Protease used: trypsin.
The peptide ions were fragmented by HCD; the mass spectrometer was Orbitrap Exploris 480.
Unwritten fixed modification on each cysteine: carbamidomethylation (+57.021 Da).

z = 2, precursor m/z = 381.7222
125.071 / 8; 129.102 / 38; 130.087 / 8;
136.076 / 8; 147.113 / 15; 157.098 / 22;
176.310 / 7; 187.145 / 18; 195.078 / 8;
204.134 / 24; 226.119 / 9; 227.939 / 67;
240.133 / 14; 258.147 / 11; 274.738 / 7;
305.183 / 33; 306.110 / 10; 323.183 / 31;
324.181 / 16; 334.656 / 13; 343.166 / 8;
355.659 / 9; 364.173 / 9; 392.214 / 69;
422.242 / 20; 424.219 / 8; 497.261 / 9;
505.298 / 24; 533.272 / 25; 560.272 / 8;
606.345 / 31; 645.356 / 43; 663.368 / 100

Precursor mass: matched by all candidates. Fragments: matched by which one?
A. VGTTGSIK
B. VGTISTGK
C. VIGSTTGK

Best fit: B
Ion types: b and y; matched: 6 for A, 9 for B and 4 for C.

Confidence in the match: 99%
Peak identities: 129.10 = a2, 130.09 = y1-NH3, 147.11 = y1, 157.10 = b2, 204.13 = y2, 240.13 = b3-H2O, 258.15 = b3, 305.18 = y3, 323.18 = y7-H2O(2+), 392.21 = y4, 505.30 = y5, 606.35 = y6, 645.36 = y7-H2O, 663.37 = y7